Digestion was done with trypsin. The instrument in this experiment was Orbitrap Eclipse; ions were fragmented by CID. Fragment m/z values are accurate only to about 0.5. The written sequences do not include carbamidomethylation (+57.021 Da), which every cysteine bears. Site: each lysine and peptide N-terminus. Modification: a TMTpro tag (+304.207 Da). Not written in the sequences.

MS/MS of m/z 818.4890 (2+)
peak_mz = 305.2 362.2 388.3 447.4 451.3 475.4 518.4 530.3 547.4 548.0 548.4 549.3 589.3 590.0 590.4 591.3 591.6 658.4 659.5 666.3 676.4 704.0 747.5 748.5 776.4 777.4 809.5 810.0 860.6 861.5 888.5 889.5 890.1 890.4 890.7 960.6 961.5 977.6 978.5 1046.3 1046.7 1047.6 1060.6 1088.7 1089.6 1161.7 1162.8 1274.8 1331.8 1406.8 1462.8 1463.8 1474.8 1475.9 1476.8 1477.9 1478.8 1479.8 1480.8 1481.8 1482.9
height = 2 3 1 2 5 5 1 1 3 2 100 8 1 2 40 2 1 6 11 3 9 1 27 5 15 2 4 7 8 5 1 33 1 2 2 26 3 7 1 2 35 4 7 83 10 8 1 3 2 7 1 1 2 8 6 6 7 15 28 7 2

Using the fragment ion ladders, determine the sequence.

A precursor at m/z 818.4890 with charge 2+ means a neutral mass of 1634.963 Da.

From the C-terminus, the y series, with water plus one proton (19.018) as its origin:
y1 451.3: +432.3 = K(+304.21)
y2 548.4: +97.1 = P
y3 676.4: +128.0 = Q
y4 747.5: +71.1 = A
y5 860.6: +113.1 = L/I
y6 1046.7: +186.1 = W
y7 1161.7: +115.0 = D
y8 1274.8: +113.1 = L/I
Remainder from the last y ion to MH+: 361.2 = G with the terminal +304.21

We read the b series from the N-terminus, starting from a proton (1.007):
b1 362.2: +361.2 = G with the terminal +304.21
b2 475.4: +113.2 = L/I
b3 590.4: +115.0 = D
b4 776.4: +186.0 = W
b5 889.5: +113.1 = L/I
b6 960.6: +71.1 = A
b7 1088.7: +128.1 = Q
What remains between the final b ion and the whole peptide (MH+, less water)? 529.3 = perhaps K(+304.21) + P (order unknown)

The sequence assigned to this spectrum is GIDWIAQPK, and its computed mass is 1634.964 Da. The mass differences alone cannot distinguish L from I.

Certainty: high
Peak identities: 548.4 is y2 | 1088.7 is b7 | 590.4 is b3 | 1046.7 is y6 | 889.5 is b5 | 747.5 is y4 | 960.6 is b6 | 776.4 is b4 | 659.5 is y3-NH3 | 1089.6 is b7+i | 676.4 is y3 | 1161.7 is y7 | 860.6 is y5 | 549.3 is y2+i | 1060.6 is a7 | 658.4 is y3-H2O | 451.3 is y1 | 475.4 is b2 | 1047.6 is y6+i | 809.5 is precursor-H2O²⁺ | 961.5 is b6+i | 362.2 is b1 | 1274.8 is y8 | 777.4 is b4+i | 447.4 is a2 | 591.3 is b3+i | 1162.8 is y7+i